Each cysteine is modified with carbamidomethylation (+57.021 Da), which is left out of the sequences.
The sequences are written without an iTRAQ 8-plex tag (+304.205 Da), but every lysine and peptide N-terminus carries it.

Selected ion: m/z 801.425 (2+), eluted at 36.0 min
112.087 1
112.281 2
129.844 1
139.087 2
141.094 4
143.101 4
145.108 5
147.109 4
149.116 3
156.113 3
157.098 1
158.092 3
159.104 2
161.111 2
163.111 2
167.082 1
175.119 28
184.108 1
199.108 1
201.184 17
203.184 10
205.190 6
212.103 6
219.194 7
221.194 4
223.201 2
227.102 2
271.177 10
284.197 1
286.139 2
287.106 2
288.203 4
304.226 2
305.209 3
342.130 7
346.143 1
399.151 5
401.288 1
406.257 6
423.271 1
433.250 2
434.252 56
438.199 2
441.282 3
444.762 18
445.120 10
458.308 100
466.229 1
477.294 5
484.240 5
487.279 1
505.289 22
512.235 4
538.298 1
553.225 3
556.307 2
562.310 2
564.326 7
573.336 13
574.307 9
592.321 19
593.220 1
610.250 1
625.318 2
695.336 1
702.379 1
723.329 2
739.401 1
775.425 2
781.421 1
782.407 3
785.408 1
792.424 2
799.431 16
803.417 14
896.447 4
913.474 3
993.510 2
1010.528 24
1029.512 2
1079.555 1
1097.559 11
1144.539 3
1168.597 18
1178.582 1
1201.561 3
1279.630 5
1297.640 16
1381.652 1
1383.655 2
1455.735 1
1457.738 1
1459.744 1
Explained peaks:
175.119	y1 +R
288.203	y2 +I
401.288	y3 +I
458.308	y4 +G
573.336	y5 +D
702.379	y6 +E
799.431	y7 +P
913.474	y8 +N
1010.528	y9 +P
1097.559	y10 +S
1168.597	y11 +A
434.252	b1 +E
505.289	b2 +A
592.321	b3 +S
803.417	b5 +PN
1029.512	b7 +PE
1144.539	b8 +D
1201.561	b9 +G
158.092	y1-NH3
271.177	y2-NH3
441.282	y4-NH3
556.307	y5-NH3
781.421	y7-H2O
782.407	y7-NH3
896.447	y8-NH3
993.510	y9-NH3
1079.555	y10-H2O
487.279	b2-H2O
785.408	b5-H2O
406.257	a1
477.294	a2
564.326	a3
775.425	a5
792.424	precursor-H2O^2+
184.108	internal PN-CO
199.108	internal PE-CO
212.103	internal PN
227.102	internal PE
284.197	internal GII
286.139	internal DGI
342.130	internal PED
399.151	internal PEDG
438.199	internal PNPE
512.235	internal PEDGI
553.225	internal PNPED
610.250	internal PNPEDG
625.318	internal PEDGII
112.087	Imm-R-NH3
305.209	intact tag
Candidate: EASPNPEDGIIR
Assignment confidence: very high, 99%
PTMs: only the fixed ones
Matched intensity: 72%
Bonds covered: 11 of 11
Precursor neutral mass: 1600.835 Da
Order not fixed by the main ion series: none

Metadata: Sample source (organism): Rattus rattus. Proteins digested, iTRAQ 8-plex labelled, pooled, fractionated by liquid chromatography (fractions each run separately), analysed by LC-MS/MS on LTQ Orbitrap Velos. Sample conditions: material: INS-1E insulinoma cells; strain: INS-1E. Enzymatic digestion was performed using trypsin. Spectra were acquired by HCD fragmentation; the instrument was LTQ Orbitrap Velos.